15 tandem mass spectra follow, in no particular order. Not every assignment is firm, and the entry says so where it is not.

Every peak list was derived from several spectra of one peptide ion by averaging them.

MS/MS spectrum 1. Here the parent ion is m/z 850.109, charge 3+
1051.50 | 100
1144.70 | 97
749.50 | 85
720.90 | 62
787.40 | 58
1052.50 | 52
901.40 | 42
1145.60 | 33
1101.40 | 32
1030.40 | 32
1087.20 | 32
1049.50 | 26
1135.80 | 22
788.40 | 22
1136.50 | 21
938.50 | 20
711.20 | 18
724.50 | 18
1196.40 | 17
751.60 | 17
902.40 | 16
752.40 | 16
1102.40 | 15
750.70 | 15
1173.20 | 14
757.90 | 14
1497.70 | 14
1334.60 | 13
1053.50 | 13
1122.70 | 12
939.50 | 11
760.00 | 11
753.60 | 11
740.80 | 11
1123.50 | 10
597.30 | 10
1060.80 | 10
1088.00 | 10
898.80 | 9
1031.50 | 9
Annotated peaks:
  724.50 b13++
  740.80 y14-NH3++ or y14-H2O++
  749.50 y14++
  760.00 b14++
  787.40 y8
  788.40 y8 13C
  898.80 y17++
  901.40 y9
  902.40 y9 13C
  938.50 b9
  939.50 b9 13C
  1030.40 y10
  1031.50 y10 13C
  1051.50 b19++ or b10
  1060.80 y20++
  1087.20 b20++
  1101.40 y11
  1102.40 y11 13C
  1122.70 b21++
  1135.80 y22-H2O++
  1144.70 y22++
  1173.20 b22++
  1334.60 b12
  1497.70 y14
Putative peptide: M[Oxidation]IPAPLLGEIPWLAENPENAATGK (probable)
Monoisotopic mass: 2547.3043 Da
Cleavages seen: 13 of 23
Species: Escherichia coli

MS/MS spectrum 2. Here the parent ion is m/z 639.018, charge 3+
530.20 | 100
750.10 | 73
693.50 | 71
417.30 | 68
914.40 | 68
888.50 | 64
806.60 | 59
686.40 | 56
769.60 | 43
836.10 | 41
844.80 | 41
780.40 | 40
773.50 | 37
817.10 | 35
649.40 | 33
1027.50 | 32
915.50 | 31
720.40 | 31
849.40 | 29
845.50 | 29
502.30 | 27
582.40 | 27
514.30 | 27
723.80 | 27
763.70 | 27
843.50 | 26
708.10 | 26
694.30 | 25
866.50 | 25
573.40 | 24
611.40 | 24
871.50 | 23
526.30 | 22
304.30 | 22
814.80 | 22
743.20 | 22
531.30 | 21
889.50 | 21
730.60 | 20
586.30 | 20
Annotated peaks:
  304.30 y2
  417.30 y3
  514.30 b10++
  530.20 y4
  531.30 y4 13C
  611.40 y5-H2O
  686.40 y6
  693.50 b14++
  750.10 b15++
  773.50 y7
  806.60 b16++
  843.50 b8
  844.80 y16++
  888.50 y8
  889.50 y8 13C
  914.40 b9
  915.50 b9 13C
  1027.50 b10
Putative peptide: LIDITTDAAIDSGVLLER (confident)
Monoisotopic mass: 1914.0310 Da
Cleavages seen: 9 of 17
Species: Escherichia coli

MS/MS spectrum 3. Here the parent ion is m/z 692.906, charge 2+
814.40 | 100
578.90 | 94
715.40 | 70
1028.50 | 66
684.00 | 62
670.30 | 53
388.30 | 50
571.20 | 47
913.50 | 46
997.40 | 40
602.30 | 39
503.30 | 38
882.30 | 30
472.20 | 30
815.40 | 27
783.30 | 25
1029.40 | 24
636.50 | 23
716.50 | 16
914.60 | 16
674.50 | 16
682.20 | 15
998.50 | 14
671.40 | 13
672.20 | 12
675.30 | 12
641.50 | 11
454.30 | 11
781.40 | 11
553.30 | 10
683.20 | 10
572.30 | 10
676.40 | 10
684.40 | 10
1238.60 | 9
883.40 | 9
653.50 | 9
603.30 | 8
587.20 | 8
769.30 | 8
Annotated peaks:
  388.30 y4
  454.30 b4-H2O
  472.20 b4
  503.30 y5
  553.30 b5-H2O
  571.20 b5
  572.30 b5 13C
  578.90 y11++
  602.30 y6
  603.30 y6 13C
  636.50 y12++
  670.30 b6
  671.40 b6 13C
  684.00 prec-H2O++
  715.40 y7
  716.50 y7 13C
  783.30 b7
  814.40 y8
  815.40 y8 13C
  913.50 y9
  914.60 y9 13C
  997.40 b9
  998.50 b9 13C
  1028.50 y10
  1029.40 y10 13C
  1238.60 b12
Putative peptide: IDKDVVLVDAGLK (confident)
Monoisotopic mass: 1383.7973 Da
Cleavages seen: 10 of 12
Species: Escherichia coli

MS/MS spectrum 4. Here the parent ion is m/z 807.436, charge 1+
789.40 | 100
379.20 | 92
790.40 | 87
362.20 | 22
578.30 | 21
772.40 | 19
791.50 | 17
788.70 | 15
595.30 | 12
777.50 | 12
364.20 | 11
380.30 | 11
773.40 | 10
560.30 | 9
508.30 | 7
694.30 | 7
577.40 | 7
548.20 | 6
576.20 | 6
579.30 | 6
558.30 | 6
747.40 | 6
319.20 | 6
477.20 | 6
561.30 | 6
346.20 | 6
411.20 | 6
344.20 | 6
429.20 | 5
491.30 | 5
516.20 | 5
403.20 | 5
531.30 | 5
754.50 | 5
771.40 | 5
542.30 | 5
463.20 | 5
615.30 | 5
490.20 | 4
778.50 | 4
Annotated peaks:
  362.20 y3-NH3
  379.20 y3
  380.30 y3 13C
  411.20 b4-H2O
  558.30 b5-H2O
  595.30 y5
  615.30 b6-H2O
  789.40 prec-H2O
Putative peptide: IVSEFGR (confident)
Monoisotopic mass: 806.4287 Da
Cleavages seen: 2 of 6
Species: Escherichia coli

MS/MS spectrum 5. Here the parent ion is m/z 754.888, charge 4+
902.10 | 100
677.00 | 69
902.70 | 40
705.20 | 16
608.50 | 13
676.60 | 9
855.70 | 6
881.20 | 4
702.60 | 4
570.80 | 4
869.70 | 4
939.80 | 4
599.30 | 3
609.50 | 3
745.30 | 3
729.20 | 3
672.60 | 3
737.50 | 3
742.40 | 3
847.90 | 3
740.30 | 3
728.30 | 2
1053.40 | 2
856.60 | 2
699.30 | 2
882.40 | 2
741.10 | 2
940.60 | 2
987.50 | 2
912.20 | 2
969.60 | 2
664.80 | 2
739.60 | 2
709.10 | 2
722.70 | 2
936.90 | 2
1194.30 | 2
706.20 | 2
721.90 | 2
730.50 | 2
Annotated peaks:
  599.30 y5
  608.50 y15+++
  855.70 y14++
  902.10 y23+++
  912.20 y15++
Putative peptide: LSIPGGC[Carbamidomethyl]C[Carbamidomethyl]SFDLPTLHIWLHLPQAQR (probable)
Monoisotopic mass: 3015.5211 Da
Cleavages seen: 4 of 25
Species: Escherichia coli

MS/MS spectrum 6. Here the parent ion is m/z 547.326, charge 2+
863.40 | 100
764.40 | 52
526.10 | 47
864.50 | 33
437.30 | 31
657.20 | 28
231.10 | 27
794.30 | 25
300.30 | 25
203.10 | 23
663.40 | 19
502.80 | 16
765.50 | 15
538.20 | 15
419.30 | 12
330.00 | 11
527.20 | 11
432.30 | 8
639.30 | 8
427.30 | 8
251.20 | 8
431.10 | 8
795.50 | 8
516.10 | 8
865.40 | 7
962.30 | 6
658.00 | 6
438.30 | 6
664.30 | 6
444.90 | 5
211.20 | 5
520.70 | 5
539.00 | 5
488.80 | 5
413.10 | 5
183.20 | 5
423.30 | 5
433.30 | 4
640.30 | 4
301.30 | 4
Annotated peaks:
  203.10 y2 or a2
  231.10 b2
  300.30 y3
  330.00 b3
  413.10 b4-H2O
  419.30 y4-H2O
  423.30 y8-H2O++
  431.10 b4
  432.30 y8++
  437.30 y4
  438.30 y4 13C
  502.80 b9++
  526.10 b5-H2O
  527.20 b5-H2O 13C
  538.20 prec-H2O++
  639.30 b6-H2O
  640.30 b6-H2O 13C
  657.20 b6
  663.40 y6
  664.30 y6 13C
  764.40 y7
  765.50 y7 13C
  794.30 b7
  863.40 y8
  864.50 y8 13C
Putative peptide: MVVTLIHPIA (confident)
Monoisotopic mass: 1092.6365 Da
Cleavages seen: 6 of 9

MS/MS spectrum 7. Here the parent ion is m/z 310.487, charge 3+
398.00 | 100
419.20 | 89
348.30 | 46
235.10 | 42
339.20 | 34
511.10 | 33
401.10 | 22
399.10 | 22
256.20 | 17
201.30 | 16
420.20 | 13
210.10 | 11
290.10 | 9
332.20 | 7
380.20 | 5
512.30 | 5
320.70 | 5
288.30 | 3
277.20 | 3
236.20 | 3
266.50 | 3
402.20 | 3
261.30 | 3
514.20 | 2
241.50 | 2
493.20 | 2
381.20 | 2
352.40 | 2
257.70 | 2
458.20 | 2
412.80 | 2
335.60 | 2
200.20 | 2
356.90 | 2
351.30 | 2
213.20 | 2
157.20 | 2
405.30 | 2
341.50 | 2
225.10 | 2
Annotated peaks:
  210.10 y3++
  235.10 b2
  256.20 b4++
  290.10 y2
  320.70 b5++
  348.30 y5++
  380.20 b3-H2O
  398.00 b3
  399.10 b3 13C
  401.10 y3-H2O
  419.20 y3
  420.20 y3 13C
  493.20 b4-H2O
  511.10 b4
  512.30 b4 13C
  514.20 y4-H2O
Putative peptide: HPYLEDR (confident)
Monoisotopic mass: 928.4403 Da
Cleavages seen: 4 of 6
Species: Escherichia coli

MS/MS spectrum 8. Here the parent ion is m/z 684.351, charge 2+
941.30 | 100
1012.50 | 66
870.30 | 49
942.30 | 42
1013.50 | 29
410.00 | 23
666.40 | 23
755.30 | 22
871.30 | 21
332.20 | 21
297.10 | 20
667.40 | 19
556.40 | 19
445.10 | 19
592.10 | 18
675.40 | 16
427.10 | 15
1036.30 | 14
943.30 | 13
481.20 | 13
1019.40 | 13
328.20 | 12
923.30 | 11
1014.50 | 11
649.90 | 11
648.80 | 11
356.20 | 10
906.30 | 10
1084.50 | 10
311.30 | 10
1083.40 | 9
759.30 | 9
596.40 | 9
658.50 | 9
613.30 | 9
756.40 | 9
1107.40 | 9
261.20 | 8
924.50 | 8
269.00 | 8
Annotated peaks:
  261.20 y2
  328.20 a4
  332.20 y3
  356.20 b4
  410.00 b5-NH3
  427.10 b5
  445.10 y4
  481.20 b6-NH3
  592.10 y5
  613.30 b7
  675.40 prec-H2O++
  755.30 y6
  756.40 y6 13C
  759.30 b8-NH3
  870.30 y7
  871.30 y7 13C
  906.30 b9-NH3
  923.30 b9
  941.30 y8
  942.30 y8 13C
  1012.50 y9
  1013.50 y9 13C
  1019.40 b10-NH3
  1036.30 b10
  1083.40 y10
  1107.40 b11
Putative peptide: LGNAAADYFIANK (confident)
Monoisotopic mass: 1366.6881 Da
Cleavages seen: 9 of 12
Species: Escherichia coli

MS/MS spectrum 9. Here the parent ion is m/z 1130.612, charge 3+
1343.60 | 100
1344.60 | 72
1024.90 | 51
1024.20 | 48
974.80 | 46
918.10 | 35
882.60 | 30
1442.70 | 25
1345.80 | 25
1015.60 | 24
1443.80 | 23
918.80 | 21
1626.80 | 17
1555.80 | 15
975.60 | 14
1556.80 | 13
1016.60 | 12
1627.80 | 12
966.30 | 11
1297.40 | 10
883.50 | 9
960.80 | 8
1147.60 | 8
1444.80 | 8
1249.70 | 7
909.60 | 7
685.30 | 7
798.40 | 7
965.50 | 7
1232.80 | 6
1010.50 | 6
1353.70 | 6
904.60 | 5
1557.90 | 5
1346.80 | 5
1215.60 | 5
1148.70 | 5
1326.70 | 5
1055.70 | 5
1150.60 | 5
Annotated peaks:
  685.30 b6
  798.40 b7
  882.60 y16++ or b15++
  918.10 b16++
  965.50 b17-H2O++
  974.80 b17++
  1024.20 b18++
  1055.70 b9
  1147.60 y10
  1148.70 y10 13C
  1232.80 y22++
  1326.70 y12-NH3
  1343.60 y12
  1344.60 y12 13C
  1353.70 y24++
  1442.70 y13
  1443.80 y13 13C
  1555.80 y14
  1556.80 y14 13C
  1626.80 y15 or b14
Putative peptide: LIEEEALKENTQEVHAIVPVPIASYLLNEK (probable)
Monoisotopic mass: 3388.8130 Da
Cleavages seen: 8 of 29
Species: Escherichia coli

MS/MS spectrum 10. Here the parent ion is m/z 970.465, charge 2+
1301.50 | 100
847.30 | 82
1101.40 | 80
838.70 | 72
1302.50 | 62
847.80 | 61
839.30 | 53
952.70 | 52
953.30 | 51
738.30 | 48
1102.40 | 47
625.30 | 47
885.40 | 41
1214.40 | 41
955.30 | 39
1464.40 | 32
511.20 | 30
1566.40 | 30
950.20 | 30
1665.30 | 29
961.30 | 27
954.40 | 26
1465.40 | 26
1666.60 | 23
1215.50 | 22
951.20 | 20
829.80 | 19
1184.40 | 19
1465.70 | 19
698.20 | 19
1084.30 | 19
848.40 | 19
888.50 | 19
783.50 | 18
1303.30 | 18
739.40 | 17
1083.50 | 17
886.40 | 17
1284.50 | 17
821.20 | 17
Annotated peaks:
  511.20 y4
  625.30 y5
  698.20 a6
  738.30 y6
  739.40 y6 13C
  783.50 y13++
  821.20 b7-H2O
  839.30 b7
  847.30 y14++
  885.40 y7
  886.40 y7 13C
  950.20 b8-H2O
  961.30 prec-H2O++
  1083.50 y9-H2O
  1084.30 y9-NH3
  1101.40 y9
  1102.40 y9 13C
  1184.40 b10-H2O
  1214.40 y10
  1215.50 y10 13C
  1284.50 y11-NH3
  1301.50 y11
  1302.50 y11 13C
  1464.40 y12
  1465.40 y12 13C
  1566.40 b13
Putative peptide: MDQTYSLESFLNHVQK (confident)
Monoisotopic mass: 1938.9146 Da
Cleavages seen: 11 of 15
Species: Escherichia coli

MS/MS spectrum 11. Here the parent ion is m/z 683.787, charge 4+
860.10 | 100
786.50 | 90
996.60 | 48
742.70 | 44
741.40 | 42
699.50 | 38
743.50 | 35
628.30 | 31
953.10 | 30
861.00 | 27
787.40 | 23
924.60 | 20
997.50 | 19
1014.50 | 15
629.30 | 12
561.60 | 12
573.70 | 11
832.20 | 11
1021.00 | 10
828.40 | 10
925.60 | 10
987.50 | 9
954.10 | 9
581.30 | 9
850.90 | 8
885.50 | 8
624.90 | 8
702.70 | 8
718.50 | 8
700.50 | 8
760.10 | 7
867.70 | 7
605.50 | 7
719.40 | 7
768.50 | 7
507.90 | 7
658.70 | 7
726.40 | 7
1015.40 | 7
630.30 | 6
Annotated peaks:
  507.90 b9++
  573.70 y15+++
  581.30 b10++
  605.50 y10++
  624.90 b11++
  628.30 b5
  629.30 b5 13C
  699.50 y12++
  702.70 y19+++
  741.40 b6
  742.70 y13++
  786.50 y14++
  828.40 b7
  860.10 y15++
  885.50 b8
  924.60 y16++
  953.10 y17++
  987.50 y18-H2O++
  996.60 y18++
  1014.50 b9
  1015.40 b9 13C
Putative peptide: HM[Oxidation]DDIISGEFSSGMM[Oxidation]ADWANDDKK (possible); else HM[Oxidation]DDIISGEFSSGM[Oxidation]MADWANDDKK (possible)
The site of the modification is ambiguous.
Species: Escherichia coli

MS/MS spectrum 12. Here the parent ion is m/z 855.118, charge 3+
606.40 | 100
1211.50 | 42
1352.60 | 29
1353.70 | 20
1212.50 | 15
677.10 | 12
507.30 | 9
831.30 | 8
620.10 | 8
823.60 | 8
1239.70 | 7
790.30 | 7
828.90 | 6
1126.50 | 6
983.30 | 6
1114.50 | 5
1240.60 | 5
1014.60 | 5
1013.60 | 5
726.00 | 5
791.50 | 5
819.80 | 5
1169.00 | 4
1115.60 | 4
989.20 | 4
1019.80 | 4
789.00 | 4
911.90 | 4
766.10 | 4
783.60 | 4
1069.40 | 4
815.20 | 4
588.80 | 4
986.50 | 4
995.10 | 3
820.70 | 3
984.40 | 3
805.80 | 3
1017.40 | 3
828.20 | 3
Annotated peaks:
  606.40 y11++
  677.10 b14++
  831.30 y7
  983.30 b10
  984.40 b10 13C
  1017.40 y9
  1114.50 y10
  1115.60 y10 13C
  1169.00 y23++
  1211.50 y11
  1212.50 y11 13C
  1239.70 b13
  1240.60 b13 13C
  1352.60 b14
  1353.70 b14 13C
Putative peptide: ILPPGSFASIGQALPPGEPLSTEER (probable)
Monoisotopic mass: 2562.3330 Da
Cleavages seen: 7 of 24
Species: Escherichia coli

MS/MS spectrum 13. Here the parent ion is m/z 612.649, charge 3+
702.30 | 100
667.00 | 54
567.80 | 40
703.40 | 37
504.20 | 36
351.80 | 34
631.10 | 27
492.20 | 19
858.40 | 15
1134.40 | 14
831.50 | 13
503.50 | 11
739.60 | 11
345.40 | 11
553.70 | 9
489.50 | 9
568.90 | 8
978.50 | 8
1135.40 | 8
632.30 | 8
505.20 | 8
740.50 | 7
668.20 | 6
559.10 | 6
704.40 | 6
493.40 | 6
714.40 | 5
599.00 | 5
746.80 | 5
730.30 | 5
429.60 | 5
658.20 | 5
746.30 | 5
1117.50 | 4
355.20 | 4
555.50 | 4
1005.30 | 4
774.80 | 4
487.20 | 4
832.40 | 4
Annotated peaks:
  345.40 y3
  351.80 y6++
  429.60 b7++
  487.20 b4-NH3
  489.50 y8++
  492.20 y4
  493.40 y4 13C
  503.50 b8++
  504.20 b4
  505.20 b4 13C
  553.70 y9++
  567.80 b9++
  667.00 y11++
  702.30 y6
  703.40 y6 13C
  730.30 b6
  746.30 b12++
  774.80 b13++
  831.50 y7 or b14++
  858.40 b7
  978.50 y8
  1005.30 b8
  1117.50 b9-NH3
  1134.40 b9
  1135.40 b9 13C
Putative peptide: LNEFPEQFEPLFGLR (confident)
Monoisotopic mass: 1834.9254 Da
Cleavages seen: 8 of 14
Species: Escherichia coli

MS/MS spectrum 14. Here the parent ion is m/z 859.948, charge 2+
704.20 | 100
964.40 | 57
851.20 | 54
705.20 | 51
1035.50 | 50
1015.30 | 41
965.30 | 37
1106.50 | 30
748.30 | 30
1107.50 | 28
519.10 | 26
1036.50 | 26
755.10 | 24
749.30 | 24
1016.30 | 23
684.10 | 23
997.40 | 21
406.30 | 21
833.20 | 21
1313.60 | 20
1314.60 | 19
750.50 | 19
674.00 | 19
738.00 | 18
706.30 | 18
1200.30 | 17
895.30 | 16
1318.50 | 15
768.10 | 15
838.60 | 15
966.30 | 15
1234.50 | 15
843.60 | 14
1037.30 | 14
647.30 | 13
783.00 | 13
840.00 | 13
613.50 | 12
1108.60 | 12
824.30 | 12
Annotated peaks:
  406.30 y3
  519.10 y4
  647.30 y5
  684.10 b7
  704.20 y6
  705.20 y6 13C
  755.10 b8
  833.20 y7-H2O
  964.40 y8
  965.30 y8 13C
  997.40 b10-H2O
  1015.30 b10
  1016.30 b10 13C
  1035.50 y9
  1036.50 y9 13C
  1106.50 y10
  1200.30 b12
  1234.50 y11
  1313.60 b13
  1314.60 b13 13C
Putative peptide: IAGDQQAALFGQLC[Carbamidomethyl]VK (confident)
Monoisotopic mass: 1717.8821 Da
Cleavages seen: 8 of 15
Species: Escherichia coli

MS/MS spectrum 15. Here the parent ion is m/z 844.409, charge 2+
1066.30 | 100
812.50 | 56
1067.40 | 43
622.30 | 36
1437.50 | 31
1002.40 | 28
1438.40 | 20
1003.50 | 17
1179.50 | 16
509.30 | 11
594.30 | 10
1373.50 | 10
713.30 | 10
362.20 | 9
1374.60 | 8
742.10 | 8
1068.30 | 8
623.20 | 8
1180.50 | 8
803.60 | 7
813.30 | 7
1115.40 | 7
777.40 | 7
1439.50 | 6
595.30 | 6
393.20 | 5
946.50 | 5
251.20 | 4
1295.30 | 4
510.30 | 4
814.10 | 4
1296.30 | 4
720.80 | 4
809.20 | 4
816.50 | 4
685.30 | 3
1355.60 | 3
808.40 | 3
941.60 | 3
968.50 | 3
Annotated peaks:
  251.20 b2
  362.20 b3-H2O
  393.20 y3
  509.30 b4
  510.30 b4 13C
  594.30 a5
  622.30 b5
  623.20 b5 13C
  742.10 y6
  946.50 b8
  1066.30 y9
  1067.40 y9 13C
  1179.50 y10
  1295.30 b11
  1296.30 b11 13C
  1437.50 y12
  1438.40 y12 13C
Putative peptide: HIEELPQVM[Oxidation]SDAFR (confident)
Monoisotopic mass: 1686.8036 Da
Cleavages seen: 5 of 13
Species: Escherichia coli

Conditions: organism=Escherichia coli. Fragmentation | CID. Fragment tolerance: 0.5 m/z.